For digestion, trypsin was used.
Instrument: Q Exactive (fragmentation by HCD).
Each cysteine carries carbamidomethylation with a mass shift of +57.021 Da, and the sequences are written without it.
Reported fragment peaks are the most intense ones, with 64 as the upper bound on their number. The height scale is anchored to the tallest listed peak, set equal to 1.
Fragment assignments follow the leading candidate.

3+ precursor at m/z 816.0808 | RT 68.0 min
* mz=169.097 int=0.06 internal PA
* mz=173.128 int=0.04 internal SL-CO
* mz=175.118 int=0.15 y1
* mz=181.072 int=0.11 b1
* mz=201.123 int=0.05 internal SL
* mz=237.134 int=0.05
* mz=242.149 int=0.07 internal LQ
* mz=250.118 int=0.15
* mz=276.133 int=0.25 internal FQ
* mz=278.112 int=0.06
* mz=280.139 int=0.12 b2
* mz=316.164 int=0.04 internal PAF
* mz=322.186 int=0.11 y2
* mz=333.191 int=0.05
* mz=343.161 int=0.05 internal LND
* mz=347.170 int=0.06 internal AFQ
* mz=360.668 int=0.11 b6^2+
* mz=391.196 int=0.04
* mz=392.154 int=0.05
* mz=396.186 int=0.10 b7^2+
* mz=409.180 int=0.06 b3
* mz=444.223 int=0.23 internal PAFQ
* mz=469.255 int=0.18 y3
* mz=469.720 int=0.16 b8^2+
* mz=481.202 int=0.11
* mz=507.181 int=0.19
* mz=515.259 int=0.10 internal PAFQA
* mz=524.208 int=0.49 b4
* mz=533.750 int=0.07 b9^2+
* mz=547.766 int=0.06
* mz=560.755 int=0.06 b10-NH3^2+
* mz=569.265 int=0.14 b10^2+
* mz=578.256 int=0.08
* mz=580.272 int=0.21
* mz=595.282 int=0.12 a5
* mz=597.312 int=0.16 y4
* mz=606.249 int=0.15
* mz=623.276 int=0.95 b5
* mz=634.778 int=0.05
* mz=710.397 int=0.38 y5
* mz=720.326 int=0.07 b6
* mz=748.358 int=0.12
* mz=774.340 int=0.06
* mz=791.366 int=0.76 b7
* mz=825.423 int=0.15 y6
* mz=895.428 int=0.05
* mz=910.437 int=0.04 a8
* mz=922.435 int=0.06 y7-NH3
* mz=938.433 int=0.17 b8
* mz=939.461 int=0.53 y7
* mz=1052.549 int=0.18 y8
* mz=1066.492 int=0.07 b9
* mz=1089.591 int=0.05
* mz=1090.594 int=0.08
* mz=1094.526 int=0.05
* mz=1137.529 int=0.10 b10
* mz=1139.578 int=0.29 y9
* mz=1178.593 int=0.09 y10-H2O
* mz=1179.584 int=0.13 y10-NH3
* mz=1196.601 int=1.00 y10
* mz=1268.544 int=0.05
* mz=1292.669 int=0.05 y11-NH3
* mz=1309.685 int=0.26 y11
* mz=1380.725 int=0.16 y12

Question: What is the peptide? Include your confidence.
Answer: {"(carb)-HVEDVPAFQALGSLNDLQFFR": "90%"}

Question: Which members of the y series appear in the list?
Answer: y1, y2, y3, y4, y5, y6, y7, y8, y9, y10, y11 and y12.

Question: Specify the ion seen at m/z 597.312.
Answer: The ion observed at m/z 597.312 is y4. It represents the last 4 residues (QFFR), charge 1+.

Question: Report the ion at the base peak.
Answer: The ion at m/z 1196.601 is y10, corresponding to the last 10 residues (GSLNDLQFFR), charge 1+.

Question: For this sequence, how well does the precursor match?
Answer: theoretical_mz=816.0765; error=+5.3 ppm.